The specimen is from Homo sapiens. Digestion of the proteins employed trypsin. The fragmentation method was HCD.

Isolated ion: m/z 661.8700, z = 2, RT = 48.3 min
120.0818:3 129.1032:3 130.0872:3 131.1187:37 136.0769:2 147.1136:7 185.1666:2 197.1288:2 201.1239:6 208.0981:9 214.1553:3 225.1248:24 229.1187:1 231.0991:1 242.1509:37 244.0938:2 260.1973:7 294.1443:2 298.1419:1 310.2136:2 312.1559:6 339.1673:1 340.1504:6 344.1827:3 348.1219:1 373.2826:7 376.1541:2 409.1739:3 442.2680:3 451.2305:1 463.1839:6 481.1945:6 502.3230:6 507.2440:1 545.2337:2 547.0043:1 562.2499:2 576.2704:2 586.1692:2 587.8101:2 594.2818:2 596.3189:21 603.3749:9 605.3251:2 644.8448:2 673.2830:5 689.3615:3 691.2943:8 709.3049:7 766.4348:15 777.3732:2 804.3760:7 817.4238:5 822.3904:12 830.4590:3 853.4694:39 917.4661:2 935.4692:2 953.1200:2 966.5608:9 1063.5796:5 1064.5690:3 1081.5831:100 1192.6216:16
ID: LQN[Deamidated]LSYTEILK 99%
Mods: deamidation on N3; Molecular formula: C60H99N13O20; Bonds covered: 10 of 10; Source protein: Engulfment and cell motility protein 1 (ELMO1, Q92556); Protein's organism: Homo sapiens
Peak labels: y9 (1081.5831), y7 (853.4694), b2 (242.1509), b2-NH3 (225.1248), y10-H2O++ (596.3189), y10-NH3 (1192.6216), y6 (766.4348), y8 (966.5608), y5 (603.3749), y2 (260.1973), b7-NH3 (804.3760), y3 (373.2826), y1 (147.1136), LS internal (201.1239), SYTE internal (481.1945), b3-NH3 (340.1504), y4 (502.3230), y9-H2O (1063.5796), y1-H2O (129.1032), a2 (214.1553), y1-NH3 (130.0872), TEI internal (344.1827), imm(Y) (136.0769), y10++ (605.3251), QN[Deamidated] internal (244.0938), b3-H2O (339.1673), TE internal (231.0991), N[Deamidated]L internal (229.1187), YTEI internal (507.2440)